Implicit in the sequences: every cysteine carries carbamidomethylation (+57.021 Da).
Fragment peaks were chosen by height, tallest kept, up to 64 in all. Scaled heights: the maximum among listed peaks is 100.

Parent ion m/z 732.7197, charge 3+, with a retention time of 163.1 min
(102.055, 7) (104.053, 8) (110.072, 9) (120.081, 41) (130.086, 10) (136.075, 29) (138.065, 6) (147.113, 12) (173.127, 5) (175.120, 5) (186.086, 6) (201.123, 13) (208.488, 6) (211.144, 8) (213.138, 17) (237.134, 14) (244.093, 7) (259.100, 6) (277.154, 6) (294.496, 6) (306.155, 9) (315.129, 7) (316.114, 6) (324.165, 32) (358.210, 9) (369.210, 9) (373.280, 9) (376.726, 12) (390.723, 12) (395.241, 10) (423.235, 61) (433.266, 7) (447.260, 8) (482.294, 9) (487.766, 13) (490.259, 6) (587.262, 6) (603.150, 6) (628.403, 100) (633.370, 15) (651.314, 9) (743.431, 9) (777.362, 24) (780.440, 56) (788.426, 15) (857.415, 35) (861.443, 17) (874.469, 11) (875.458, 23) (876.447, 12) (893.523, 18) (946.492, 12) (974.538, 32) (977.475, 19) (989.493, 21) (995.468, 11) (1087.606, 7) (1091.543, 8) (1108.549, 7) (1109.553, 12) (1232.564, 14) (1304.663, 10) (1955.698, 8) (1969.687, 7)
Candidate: SVHVPLFIANEDMDPGTLIK (0.99)
Formula: C99H158N24O30S
Calculated mass: 2195.1296 Da
Explained intensity: 55%
Backbone bonds with an ion: 11 of 19
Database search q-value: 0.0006
Taxon: Physcomitrium patens
Residues the ladder does not order: S1-H3, P5-L6, A9-E11, P15-T17
Matched peaks:
147.113 → y1
373.280 → y3
628.403 → y6
743.431 → y7
874.469 → y8
989.493 → y9
324.165 → b3
423.235 → b4
633.370 → b6
780.440 → b7
390.723 → b7²⁺
893.523 → b8
447.260 → b8²⁺
130.086 → y1-NH3
306.155 → b3-H2O
1304.663 → b12-H2O
395.241 → a4
186.086 → int. AN
211.144 → int. PL
237.134 → int. VH
244.093 → int. NE
315.129 → int. ANE
358.210 → int. PLF
482.294 → int. PGTLI
102.055 → E immonium
104.053 → M immonium
110.072 → H immonium
120.081 → F immonium

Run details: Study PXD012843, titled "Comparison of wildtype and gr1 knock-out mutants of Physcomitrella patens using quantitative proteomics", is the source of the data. Taxonomy: Physcomitrium patens. Sample details: material: protonema; treatment: low light; mixed genotypes: wild type background (plastid roGFP2 sensor line) and gr1 knockout. The peptides result from digestion with trypsin. Precursors were fragmented using HCD; instrument: Q Exactive.